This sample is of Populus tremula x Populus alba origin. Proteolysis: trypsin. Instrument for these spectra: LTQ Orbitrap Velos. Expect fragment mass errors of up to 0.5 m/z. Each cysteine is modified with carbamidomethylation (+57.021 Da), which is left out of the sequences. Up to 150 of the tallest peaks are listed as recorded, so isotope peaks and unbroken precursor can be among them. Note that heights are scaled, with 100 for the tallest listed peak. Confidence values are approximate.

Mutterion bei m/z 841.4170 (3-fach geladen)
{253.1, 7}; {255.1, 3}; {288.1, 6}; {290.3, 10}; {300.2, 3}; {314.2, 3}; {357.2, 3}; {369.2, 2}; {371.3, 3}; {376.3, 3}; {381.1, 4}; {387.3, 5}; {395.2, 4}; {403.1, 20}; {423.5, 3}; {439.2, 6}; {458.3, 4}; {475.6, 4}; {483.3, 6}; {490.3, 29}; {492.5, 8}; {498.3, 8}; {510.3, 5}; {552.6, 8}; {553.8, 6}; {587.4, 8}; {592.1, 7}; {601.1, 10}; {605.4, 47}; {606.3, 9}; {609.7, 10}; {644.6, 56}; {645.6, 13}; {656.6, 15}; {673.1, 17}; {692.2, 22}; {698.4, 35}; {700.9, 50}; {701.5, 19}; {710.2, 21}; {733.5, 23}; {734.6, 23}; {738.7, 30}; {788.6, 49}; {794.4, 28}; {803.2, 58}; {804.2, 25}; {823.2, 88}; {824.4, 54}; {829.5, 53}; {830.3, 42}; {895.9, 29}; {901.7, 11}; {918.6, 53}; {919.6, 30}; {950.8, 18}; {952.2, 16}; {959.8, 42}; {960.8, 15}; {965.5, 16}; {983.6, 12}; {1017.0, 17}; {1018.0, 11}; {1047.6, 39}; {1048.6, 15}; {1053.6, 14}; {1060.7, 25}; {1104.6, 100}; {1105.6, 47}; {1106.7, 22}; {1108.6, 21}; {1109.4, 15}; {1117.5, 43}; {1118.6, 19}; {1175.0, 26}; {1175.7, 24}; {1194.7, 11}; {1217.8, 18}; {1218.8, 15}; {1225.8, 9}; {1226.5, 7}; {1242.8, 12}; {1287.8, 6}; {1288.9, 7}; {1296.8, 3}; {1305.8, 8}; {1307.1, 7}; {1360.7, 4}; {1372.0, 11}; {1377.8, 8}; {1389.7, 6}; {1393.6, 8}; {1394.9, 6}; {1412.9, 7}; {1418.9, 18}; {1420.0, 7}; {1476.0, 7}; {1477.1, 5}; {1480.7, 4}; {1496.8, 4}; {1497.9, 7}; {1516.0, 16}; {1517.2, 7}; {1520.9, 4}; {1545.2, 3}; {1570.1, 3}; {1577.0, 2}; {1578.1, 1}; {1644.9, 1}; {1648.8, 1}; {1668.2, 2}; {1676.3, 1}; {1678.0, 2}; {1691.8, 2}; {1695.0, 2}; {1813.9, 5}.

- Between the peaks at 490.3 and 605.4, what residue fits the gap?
  Between the peaks lies a gap of 115.1, matching aspartate (D), for which the residue mass is 115.0.

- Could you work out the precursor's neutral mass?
  M = (m/z − 1.00728) × 3 = 2521.229 Da.

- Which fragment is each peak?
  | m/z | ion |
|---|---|
| 290.3 | y2 |
| 490.3 | y4 |
| 605.4 | y5 |
| 733.5 | y6 |
| 918.6 | y8 |
| 1047.6 | y9 |
| 1104.6 | y10 |
| 1217.8 | y11 |
| 1305.8 | b12 |
| 1418.9 | b13 |
| 710.2 | b13^2 |
| 738.7 | b14^2 |
| 803.2 | b15^2 |
| 895.9 | b17^2 |
| 959.8 | b18^2 |
| 1017.0 | b19^2 |
| 1060.7 | b20^2 |
| 1117.5 | b21^2 |
| 1175.0 | b22^2 |
| 587.4 | y5-H2O |
| 395.2 | b4-NH3 |
| 700.9 | b13-H2O^2 |
| 601.1 | b11-H2O^2 or y11-NH3^2 |
| 609.7 | y11^2 or b11^2 |
| 829.5 | b16-H2O^2 or y7-H2O |
| 606.3 | y5 13C |
| 919.6 | y8 13C |
| 1048.6 | y9 13C |
| 1105.6 | y10 13C |
| 1218.8 | y11 13C |
| 1420.0 | b13 13C |

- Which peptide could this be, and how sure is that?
  VQLADKYLSEASLGEANQDSIDR (confidence 99%)

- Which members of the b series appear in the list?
  b12, b13, b14, b15, b17, b18, b19, b20, b21 and b22.